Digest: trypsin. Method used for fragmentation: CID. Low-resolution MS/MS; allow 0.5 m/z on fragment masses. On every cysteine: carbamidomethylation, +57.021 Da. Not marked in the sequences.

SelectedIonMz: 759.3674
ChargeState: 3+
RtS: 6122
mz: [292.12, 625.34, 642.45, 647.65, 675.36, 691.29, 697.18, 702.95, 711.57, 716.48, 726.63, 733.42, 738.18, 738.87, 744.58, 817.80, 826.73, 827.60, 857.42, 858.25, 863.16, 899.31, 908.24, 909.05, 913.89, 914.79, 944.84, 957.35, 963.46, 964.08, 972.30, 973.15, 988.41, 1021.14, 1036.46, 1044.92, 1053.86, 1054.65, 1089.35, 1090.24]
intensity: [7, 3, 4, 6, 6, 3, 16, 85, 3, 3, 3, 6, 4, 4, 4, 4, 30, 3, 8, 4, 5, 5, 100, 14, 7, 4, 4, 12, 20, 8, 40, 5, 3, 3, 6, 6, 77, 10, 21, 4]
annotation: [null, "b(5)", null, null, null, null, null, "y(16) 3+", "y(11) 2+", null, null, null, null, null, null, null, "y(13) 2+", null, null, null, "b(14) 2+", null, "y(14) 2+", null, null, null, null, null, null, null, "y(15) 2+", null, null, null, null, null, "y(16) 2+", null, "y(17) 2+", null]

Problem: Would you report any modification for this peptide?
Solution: None to report.

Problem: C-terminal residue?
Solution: Residue: leucine or isoleucine (L/I).

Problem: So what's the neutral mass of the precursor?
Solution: First m/z − 1.00728, then × 3: 2275.080 Da.

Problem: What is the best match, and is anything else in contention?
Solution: VAYQYETQYNLHDVYEKL, high